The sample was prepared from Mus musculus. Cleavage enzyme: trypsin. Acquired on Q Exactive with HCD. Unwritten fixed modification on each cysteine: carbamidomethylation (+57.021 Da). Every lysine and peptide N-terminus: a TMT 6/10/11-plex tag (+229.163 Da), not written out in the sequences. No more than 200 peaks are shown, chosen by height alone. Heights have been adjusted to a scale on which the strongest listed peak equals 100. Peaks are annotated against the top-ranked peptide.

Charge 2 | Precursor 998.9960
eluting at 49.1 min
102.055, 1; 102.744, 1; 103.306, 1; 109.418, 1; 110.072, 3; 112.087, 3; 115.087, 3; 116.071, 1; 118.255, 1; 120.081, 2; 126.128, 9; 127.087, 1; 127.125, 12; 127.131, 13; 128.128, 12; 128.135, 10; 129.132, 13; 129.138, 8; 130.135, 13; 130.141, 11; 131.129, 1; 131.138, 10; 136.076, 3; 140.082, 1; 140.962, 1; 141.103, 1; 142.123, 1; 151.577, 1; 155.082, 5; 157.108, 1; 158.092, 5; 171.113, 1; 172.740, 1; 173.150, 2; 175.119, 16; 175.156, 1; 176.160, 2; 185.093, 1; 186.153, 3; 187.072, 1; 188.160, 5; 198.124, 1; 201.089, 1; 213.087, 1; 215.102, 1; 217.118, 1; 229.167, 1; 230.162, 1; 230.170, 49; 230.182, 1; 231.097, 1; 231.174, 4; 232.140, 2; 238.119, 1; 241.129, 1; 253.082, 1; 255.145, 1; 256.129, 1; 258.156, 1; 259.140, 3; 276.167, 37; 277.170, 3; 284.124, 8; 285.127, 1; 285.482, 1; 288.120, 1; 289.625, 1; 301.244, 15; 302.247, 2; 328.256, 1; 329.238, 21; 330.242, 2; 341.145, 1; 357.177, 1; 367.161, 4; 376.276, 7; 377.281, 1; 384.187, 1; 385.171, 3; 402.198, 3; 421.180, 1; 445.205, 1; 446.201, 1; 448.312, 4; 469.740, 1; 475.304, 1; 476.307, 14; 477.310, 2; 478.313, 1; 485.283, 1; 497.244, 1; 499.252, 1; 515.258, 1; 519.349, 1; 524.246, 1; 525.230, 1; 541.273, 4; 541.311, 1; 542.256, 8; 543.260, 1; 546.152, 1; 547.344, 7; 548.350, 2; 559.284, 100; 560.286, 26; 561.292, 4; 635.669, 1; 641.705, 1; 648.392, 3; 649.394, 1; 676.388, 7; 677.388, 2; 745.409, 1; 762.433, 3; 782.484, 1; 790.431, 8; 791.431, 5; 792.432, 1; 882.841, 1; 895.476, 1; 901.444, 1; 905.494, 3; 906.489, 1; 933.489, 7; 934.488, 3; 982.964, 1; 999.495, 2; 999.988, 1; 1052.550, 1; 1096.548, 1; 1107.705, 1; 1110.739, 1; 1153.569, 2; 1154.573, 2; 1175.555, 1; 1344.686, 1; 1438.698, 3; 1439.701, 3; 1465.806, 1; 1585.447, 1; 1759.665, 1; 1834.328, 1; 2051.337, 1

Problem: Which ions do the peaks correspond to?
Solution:
559.284	y5
230.170	tag ion
276.167	y2
560.286	y5 isotope
329.238	b1
175.119	y1
301.244	a1
476.307	b2
129.132	reporter
127.131	reporter
130.135	reporter
127.125	reporter
128.128	reporter
130.141	reporter
131.138	reporter
128.135	reporter
126.128	reporter
129.138	reporter
542.256	y5-17
790.431	b5
284.124	int. PGE
676.388	b4
933.489	b6
547.344	b3
155.082	int. PG
158.092	y1-17
791.431	b5 isotope
541.273	y5-18
231.174	tag ion isotope
561.292	y5 2nd isotope
448.312	a2
277.170	y2 isotope
905.494	a6
1438.698	b11
648.392	a4
385.171	int. PGET
934.488	b6 isotope
112.087	R-17 immonium
762.433	a5
1439.701	b11 isotope
259.140	y2-17
136.076	Y immonium
330.242	b1 isotope
677.388	b4 isotope
1154.573	b8 isotope
548.350	b3 isotope
1153.569	b8
120.081	F immonium
477.310	b2 isotope
302.247	a1 isotope
1096.548	b7
524.246	y10-17^2
649.394	a4 isotope
543.260	y5-17 isotope
187.072	int. GE
792.432	b5 2nd isotope
231.097	int. ET
478.313	b2 2nd isotope
445.205	y4-17
519.349	a3
213.087	int. DP
102.055	E immonium
185.093	int. DP-28
258.156	y2-18
285.127	int. PGE isotope
157.108	y1-18
901.444	y9
127.087	int. PG-28
201.089	int. AE
288.120	int. GET
171.113	int. GI

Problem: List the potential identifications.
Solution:
1) VFAENE(+14.02)YGIGDPGETR (90%)

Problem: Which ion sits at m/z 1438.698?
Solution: The identity of the m/z 1438.698 peak is b11: the first 11 residues (VFAENEYGIGD), charge 1+.

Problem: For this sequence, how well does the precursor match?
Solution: m/z (calc) = 998.9943; error = +1.7 ppm.

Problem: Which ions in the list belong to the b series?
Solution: b1, b2, b3, b4, b5, b6, b7, b8 and b11.

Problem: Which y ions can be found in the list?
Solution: y1, y2, y5 and y9.